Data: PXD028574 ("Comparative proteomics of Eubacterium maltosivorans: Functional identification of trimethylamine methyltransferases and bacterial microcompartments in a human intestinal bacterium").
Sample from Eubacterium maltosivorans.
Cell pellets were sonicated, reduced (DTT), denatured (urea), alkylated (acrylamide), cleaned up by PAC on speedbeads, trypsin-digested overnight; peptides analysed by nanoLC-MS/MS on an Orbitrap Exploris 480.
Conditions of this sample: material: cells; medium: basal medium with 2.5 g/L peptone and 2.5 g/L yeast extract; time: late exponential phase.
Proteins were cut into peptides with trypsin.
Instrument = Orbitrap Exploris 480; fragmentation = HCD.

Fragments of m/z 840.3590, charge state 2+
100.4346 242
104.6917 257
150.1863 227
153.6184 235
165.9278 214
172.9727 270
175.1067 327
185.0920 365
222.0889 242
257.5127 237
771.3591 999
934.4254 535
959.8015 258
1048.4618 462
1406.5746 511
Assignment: TTADDQNYGTSSYTR
Certainty: probable
Mods: none; Chemical formula: C68H102N20O30; Theoretical neutral mass: 1678.7071 Da; Precursor mass error: -2.2 ppm; Intensity explained: 59%; Bonds covered: 4 of 14; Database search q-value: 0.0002; Species: Eubacterium maltosivorans; Observed mass: 1678.703 Da; Order not fixed by the main ion series: T1-A3, D4-Q6, G9-R15
Peak assignments: 175.1067 (a2), 185.0920 (b2-H2O), 771.3591 (y7), 934.4254 (y8), 1048.4618 (y9), 1406.5746 (y12)